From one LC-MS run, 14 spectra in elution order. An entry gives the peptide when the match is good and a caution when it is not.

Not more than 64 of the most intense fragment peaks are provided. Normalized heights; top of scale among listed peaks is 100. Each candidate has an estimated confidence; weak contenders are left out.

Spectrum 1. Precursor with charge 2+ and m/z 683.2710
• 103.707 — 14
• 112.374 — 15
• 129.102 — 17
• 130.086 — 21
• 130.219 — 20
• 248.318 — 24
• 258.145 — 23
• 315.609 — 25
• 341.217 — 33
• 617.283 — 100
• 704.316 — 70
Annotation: 617.283 [y5]; 704.316 [y6 +S]
Peptide: EDDSSQSPNAC(+57.02)R
Match confidence: toss-up
Other candidates: n/a
Measured neutral mass: 1364.527 Da

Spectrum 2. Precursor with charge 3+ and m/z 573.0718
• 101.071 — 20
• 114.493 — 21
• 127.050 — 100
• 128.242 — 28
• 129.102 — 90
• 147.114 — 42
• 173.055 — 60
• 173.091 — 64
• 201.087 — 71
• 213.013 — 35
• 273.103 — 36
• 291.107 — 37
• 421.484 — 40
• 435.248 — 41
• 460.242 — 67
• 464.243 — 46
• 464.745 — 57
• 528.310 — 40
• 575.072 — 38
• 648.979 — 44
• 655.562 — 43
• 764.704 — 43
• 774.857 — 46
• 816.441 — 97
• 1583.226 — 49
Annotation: -
Peptide: no peptide assigned
Measured neutral mass: 1716.194 Da

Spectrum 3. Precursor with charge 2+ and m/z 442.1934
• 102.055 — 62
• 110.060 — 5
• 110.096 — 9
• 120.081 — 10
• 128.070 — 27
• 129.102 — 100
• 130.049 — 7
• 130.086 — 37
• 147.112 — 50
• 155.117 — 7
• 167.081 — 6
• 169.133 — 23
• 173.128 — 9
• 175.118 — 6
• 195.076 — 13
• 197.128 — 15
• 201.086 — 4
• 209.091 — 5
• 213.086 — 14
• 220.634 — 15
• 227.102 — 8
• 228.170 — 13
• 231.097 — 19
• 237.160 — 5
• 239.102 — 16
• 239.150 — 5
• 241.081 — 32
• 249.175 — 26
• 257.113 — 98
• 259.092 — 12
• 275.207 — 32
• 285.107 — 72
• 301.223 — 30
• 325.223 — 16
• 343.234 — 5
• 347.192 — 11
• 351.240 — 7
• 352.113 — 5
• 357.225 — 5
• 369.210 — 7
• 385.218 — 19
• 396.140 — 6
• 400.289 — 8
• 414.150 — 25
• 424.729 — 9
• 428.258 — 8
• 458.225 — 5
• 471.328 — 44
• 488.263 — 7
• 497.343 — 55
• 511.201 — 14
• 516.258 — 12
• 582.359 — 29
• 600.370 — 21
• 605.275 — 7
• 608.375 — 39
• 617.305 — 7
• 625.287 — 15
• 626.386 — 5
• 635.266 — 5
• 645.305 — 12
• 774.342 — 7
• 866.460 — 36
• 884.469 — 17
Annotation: -
Peptide: no peptide assigned
Measured neutral mass: 882.372 Da

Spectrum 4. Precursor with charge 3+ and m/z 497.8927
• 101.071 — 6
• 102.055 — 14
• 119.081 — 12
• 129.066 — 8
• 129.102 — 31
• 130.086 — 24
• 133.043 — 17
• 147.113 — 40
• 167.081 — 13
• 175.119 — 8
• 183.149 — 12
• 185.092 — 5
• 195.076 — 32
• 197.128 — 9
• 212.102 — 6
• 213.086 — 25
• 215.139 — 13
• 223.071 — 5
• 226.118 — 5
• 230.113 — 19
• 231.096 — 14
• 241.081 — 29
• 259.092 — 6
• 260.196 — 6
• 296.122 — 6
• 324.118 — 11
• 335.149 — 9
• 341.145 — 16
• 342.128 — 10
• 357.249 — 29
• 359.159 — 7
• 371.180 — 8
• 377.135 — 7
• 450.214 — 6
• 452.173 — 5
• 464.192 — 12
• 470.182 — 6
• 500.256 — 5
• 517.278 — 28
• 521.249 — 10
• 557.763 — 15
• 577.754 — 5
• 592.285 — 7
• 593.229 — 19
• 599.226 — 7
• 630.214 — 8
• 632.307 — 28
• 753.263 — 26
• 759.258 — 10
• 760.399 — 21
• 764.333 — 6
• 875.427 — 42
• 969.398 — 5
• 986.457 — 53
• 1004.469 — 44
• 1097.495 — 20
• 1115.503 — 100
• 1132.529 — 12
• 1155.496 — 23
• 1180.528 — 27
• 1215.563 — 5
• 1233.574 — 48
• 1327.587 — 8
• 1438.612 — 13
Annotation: 147.113 [y1 +K]; 260.196 [y2 +I]; 357.249 [y3 +P]; 517.278 [y4 +C(+57.02)]; 632.307 [y5 +D]; 760.399 [y6 +K]; 875.427 [y7 +D]; 1004.469 [y8 +E]; 1132.529 [y9 +Q]; 1233.574 [y10 +T]; 259.092 [b2 +EE]; 129.102 [y1-H2O]; 130.086 [y1-NH3]; 500.256 [y4-NH3]; 986.457 [y8-H2O]; 1115.503 [y9-NH3]; 557.763 [y9-H2O^2]; 1215.563 [y10-H2O]; 241.081 [b2-H2O]; 342.128 [b3-H2O]; 599.226 [b5-H2O]; 102.055 [a1]; 231.096 [a2]; 212.102 [internal TQ-H2O]; 230.113 [internal TQ]; 101.071 [immonium Q]; 133.043 [immonium C(cam)]
Peptide: EETQEDKDC(+57.02)PIK
Match confidence: near certain
Other candidates: n/a
Formula: C60H98N16O26S
Measured neutral mass: 1490.656 Da
Order taken from the database: none

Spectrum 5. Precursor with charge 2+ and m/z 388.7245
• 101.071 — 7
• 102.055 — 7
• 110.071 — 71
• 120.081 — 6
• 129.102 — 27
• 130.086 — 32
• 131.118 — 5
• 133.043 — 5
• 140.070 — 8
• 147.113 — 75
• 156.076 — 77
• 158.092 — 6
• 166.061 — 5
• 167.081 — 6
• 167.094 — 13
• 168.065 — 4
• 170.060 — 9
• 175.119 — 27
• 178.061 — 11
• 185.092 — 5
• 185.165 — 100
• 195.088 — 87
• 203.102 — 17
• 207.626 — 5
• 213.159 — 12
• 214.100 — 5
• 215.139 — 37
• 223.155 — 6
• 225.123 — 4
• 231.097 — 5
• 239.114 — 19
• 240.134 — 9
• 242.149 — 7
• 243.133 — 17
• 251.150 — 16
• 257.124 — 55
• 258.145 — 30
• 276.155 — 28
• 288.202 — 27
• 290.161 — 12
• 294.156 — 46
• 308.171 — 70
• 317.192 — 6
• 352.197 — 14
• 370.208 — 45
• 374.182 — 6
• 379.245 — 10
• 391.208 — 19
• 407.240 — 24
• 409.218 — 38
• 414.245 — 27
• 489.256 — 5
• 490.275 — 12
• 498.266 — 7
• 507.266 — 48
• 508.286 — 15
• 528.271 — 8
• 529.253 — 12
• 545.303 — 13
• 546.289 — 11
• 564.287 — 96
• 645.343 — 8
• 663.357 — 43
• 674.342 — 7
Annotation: -
Peptide: unassigned
Measured neutral mass: 775.434 Da

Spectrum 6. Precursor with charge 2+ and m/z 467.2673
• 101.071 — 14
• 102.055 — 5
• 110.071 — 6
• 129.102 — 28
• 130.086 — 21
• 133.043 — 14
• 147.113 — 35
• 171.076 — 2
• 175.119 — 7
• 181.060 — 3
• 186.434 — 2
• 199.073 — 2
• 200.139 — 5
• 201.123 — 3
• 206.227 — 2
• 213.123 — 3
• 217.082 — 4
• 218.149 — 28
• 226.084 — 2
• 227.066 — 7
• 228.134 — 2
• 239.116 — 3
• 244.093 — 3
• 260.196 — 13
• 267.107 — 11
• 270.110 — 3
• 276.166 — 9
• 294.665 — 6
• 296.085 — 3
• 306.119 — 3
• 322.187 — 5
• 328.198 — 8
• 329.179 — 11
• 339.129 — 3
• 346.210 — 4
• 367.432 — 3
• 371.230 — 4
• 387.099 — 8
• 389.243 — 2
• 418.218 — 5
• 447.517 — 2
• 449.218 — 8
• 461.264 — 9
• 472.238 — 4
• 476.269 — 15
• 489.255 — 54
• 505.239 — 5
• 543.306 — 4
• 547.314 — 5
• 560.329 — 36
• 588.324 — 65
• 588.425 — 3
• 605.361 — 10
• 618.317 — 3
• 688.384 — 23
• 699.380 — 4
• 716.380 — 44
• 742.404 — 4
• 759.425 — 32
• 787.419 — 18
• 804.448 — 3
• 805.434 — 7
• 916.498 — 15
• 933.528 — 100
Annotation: 147.113 [y1 +K]; 218.149 [y2 +A]; 346.210 [y3 +Q]; 418.218 [b4]; 489.255 [b5 +A]; 588.324 [b6 +V]; 294.665 [b6^2]; 716.380 [b7 +Q]; 787.419 [b8 +A]; 129.102 [y1-H2O]; 130.086 [y1-NH3]; 200.139 [y2-H2O]; 201.123 [y2-NH3]; 328.198 [y3-H2O]; 329.179 [y3-NH3]; 461.264 [a5]; 560.329 [a6]; 688.384 [a7]; 759.425 [a8]; 933.528 [p]; 101.071 [immonium Q]
Peptide: RGGFAVQAK
Match confidence: very likely
Other candidates: n/a
Formula: C41H68N14O11
Measured neutral mass: 932.520 Da
Order taken from the database: R1-F4

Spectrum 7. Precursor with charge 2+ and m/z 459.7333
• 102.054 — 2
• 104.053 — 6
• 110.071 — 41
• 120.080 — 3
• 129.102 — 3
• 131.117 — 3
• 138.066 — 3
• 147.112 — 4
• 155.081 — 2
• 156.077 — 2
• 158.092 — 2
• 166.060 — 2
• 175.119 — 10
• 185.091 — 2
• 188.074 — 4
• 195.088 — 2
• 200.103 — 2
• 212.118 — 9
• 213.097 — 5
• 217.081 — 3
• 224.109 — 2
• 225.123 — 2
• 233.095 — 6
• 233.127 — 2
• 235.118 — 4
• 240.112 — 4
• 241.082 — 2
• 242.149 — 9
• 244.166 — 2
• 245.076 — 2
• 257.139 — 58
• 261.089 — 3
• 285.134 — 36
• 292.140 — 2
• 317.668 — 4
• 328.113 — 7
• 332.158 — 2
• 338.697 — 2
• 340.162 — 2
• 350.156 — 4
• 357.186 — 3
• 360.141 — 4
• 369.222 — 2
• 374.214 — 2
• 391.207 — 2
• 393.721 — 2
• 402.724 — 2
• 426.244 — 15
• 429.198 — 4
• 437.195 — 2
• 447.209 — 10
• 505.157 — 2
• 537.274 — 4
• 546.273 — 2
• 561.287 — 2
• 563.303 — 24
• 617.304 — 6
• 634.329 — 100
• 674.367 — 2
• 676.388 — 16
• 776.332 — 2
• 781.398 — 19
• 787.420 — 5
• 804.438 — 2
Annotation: 175.119 [y1 +R]; 374.214 [y3 +AQ]; 537.274 [y4 +Y]; 634.329 [y5 +P]; 317.668 [y5^2]; 781.398 [y6 +F]; 285.134 [b2 +HF]; 158.092 [y1-NH3]; 357.186 [y3-NH3]; 617.304 [y5-NH3]; 257.139 [a2]; 200.103 [internal AQ]; 332.158 [internal PYA]; 110.071 [immonium H]; 120.080 [immonium F]
Peptide: HFPYAQR
Match confidence: very likely
Other candidates: n/a
Formula: C43H59N13O10
Measured neutral mass: 917.452 Da
Order taken from the database: A5-Q6

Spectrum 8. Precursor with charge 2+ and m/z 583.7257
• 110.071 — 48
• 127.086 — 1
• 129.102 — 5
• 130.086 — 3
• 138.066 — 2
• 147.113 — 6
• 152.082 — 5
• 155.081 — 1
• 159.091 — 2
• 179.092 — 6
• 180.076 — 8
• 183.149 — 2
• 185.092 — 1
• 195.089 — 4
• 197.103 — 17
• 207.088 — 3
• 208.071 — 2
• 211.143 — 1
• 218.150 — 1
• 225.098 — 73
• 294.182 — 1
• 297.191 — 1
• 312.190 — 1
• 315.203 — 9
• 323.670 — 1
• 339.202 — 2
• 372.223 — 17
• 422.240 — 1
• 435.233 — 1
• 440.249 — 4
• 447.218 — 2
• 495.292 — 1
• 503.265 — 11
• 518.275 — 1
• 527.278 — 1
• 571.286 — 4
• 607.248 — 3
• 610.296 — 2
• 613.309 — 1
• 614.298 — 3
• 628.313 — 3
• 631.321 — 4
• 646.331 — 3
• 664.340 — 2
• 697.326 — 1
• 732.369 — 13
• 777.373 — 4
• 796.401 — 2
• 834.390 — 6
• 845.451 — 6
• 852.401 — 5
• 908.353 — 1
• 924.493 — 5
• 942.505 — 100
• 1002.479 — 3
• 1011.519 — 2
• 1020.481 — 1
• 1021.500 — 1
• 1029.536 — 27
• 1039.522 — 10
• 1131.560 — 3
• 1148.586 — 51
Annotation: 147.113 [y1 +K]; 447.218 [y5]; 607.248 [y6 +C(+57.02)]; 908.353 [y8 +DW]; 129.102 [y1-H2O]; 130.086 [y1-NH3]; 159.091 [immonium W]
Peptide: EEDWC(+57.02)GGADK
Match confidence: very likely
Other candidates: n/a
Formula: C47H67N13O20S
Measured neutral mass: 1165.437 Da
Order taken from the database: D3-W4, G6-D9

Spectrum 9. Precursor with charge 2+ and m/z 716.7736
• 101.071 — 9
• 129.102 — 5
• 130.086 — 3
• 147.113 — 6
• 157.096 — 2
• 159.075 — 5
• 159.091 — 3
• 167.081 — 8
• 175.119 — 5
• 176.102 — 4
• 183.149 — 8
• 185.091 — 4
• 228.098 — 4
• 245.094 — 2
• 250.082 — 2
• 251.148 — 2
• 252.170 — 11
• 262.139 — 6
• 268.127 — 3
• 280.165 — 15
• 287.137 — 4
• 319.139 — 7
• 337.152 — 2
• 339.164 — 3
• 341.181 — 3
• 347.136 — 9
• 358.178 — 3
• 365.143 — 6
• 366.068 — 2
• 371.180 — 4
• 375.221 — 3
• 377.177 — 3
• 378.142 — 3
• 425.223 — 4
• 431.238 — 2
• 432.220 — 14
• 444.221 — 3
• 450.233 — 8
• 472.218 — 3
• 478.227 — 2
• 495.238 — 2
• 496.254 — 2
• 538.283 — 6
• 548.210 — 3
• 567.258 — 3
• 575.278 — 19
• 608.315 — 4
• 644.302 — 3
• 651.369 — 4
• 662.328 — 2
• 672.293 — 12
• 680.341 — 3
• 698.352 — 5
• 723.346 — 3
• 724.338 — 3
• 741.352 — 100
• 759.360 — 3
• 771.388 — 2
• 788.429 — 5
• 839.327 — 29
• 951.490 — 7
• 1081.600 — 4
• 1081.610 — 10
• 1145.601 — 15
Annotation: -
Peptide: unidentified
Measured neutral mass: 1431.533 Da

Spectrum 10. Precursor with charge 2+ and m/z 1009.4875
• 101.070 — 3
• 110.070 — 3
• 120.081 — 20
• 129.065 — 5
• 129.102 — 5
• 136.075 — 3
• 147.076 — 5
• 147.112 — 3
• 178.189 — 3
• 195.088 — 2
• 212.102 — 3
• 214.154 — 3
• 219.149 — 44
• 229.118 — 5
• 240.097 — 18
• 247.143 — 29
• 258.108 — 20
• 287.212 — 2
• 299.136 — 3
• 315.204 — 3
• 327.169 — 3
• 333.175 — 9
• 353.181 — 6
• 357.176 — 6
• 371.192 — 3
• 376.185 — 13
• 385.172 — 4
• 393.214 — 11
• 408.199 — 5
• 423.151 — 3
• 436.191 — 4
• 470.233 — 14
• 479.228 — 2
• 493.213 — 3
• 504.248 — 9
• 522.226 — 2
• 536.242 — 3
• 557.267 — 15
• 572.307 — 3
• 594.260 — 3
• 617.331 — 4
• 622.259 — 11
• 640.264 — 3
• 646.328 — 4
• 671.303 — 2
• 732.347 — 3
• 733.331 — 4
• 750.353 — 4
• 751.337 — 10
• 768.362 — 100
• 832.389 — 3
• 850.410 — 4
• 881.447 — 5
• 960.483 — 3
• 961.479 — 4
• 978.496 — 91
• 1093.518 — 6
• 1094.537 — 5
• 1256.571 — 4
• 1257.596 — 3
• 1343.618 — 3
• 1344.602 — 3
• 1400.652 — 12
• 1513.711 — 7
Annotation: -
Peptide: not identified
Measured neutral mass: 2016.960 Da

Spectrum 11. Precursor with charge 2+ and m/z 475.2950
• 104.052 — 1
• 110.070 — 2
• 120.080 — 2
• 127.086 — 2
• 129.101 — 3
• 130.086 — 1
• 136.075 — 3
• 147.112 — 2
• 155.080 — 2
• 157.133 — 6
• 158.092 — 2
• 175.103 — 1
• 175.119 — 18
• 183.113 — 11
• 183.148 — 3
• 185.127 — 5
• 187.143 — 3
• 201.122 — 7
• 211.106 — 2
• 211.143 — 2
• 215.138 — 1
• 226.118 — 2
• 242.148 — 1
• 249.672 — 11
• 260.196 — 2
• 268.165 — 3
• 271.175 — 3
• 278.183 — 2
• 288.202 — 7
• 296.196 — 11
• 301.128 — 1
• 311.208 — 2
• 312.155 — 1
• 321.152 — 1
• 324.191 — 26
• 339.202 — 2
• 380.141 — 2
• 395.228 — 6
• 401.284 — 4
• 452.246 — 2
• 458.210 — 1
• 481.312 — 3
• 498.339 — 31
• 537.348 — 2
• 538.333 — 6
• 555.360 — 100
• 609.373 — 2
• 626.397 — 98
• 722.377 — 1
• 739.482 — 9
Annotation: 175.119 [y1 +R]; 288.202 [y2 +L]; 401.284 [y3 +I]; 498.339 [y4 +P]; 249.672 [y4^2]; 626.397 [y6 +GA]; 739.482 [y7 +L]; 211.106 [b2 +(+42.01)-PA]; 324.191 [b3 +L]; 452.246 [b5 +GA]; 158.092 [y1-NH3]; 271.175 [y2-NH3]; 481.312 [y4-NH3]; 609.373 [y6-NH3]; 183.113 [a2]; 296.196 [a3]; 157.133 [internal AL-CO]; 183.148 [internal PI-CO]; 185.127 [internal AL]; 211.143 [internal PI]; 226.118 [internal GAP]; 242.148 [internal ALG]; 339.202 [internal LGAP]
Peptide: (+42.01)-PALGAPILR
Match confidence: likely
Other candidates: n/a
Measured neutral mass: 948.575 Da

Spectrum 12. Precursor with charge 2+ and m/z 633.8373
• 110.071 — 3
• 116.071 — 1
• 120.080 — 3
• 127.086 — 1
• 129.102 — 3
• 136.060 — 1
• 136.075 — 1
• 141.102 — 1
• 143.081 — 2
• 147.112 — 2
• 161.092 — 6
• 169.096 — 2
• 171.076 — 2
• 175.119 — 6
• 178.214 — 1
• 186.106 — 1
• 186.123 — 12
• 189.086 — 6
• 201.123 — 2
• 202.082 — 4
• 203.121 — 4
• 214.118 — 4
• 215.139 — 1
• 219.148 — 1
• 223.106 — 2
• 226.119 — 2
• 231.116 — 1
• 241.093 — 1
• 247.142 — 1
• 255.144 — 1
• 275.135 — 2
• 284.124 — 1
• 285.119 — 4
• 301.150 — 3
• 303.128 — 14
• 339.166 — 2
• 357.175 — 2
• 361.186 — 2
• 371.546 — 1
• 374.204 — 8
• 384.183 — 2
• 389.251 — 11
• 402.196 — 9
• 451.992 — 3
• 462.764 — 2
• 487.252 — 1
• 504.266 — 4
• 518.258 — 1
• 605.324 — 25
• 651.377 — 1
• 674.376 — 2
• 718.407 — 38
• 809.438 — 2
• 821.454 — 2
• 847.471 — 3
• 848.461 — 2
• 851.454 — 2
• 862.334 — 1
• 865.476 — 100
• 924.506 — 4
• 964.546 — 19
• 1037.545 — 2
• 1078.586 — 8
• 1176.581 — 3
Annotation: 175.119 [y1 +R]; 389.251 [y3 +TI]; 605.324 [y5 +TD]; 718.407 [y6 +L]; 865.476 [y7 +F]; 964.546 [y8 +V]; 1078.586 [y9 +N]; 189.086 [b2 +TS]; 303.128 [b3 +N]; 402.196 [b4 +V]; 487.252 [y4-NH3]; 847.471 [y7-H2O]; 171.076 [b2-H2O]; 285.119 [b3-H2O]; 384.183 [b4-H2O]; 161.092 [a2]; 275.135 [a3]; 374.204 [a4]; 186.123 [internal NV-CO]; 202.082 [internal SN]; 214.118 [internal NV]; 215.139 [internal LT]; 219.148 [internal VF-CO]; 247.142 [internal VF]; 301.150 [internal SNV]; 361.186 [internal NVF]; 120.080 [immonium F]
Peptide: TSNVFLTDTIR
Match confidence: near certain
Other candidates: n/a
Formula: C55H91N15O19
Measured neutral mass: 1265.660 Da
Order taken from the database: T1-S2, T7-D8, T9-I10

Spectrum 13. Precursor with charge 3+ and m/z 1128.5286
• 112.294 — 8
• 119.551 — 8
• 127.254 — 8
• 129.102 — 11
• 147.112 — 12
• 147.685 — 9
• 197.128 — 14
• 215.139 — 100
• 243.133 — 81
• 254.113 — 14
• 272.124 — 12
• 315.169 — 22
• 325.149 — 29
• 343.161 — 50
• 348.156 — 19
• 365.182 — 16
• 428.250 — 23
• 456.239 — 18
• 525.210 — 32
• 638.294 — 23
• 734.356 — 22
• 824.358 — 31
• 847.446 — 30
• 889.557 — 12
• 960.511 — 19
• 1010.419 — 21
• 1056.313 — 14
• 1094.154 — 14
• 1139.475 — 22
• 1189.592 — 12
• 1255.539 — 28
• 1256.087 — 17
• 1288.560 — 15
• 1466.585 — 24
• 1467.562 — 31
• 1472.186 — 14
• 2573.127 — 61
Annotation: -
Peptide: no peptide assigned
Measured neutral mass: 3382.564 Da

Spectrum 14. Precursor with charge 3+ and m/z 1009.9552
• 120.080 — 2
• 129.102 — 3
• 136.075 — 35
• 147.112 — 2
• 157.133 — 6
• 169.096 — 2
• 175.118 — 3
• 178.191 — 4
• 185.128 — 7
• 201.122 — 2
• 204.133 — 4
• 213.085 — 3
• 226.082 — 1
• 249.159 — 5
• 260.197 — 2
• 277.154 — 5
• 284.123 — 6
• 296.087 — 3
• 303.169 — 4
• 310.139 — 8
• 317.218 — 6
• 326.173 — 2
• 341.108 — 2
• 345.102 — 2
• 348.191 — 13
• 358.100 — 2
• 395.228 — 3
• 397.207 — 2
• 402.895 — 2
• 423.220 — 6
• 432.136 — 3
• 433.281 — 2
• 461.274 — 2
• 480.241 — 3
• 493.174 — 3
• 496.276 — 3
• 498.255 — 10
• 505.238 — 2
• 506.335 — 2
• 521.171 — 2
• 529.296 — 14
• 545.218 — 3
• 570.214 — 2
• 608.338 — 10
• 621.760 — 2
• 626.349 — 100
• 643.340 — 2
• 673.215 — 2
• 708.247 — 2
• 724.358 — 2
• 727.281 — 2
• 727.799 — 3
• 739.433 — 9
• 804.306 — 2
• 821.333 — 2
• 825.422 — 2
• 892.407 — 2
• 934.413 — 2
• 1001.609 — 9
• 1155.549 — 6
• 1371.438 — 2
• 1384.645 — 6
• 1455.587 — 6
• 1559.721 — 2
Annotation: -
Peptide: no reliable match
Measured neutral mass: 3026.844 Da
Seems to contain ions of: ALYLSDNDFEILPPDIGK/2 at m/z 1010.52, with 147.112 [y1]; 185.128 [b2]; 204.133 [y2]; 317.218 [y3]; 348.191 [b3]; 461.274 [b4]; 529.296 [y5]; 626.349 [y6]; 739.433 [y7]; 892.407 [b8]

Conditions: The protease used was trypsin. Tandem mass spectra were obtained on Orbitrap Fusion Lumos.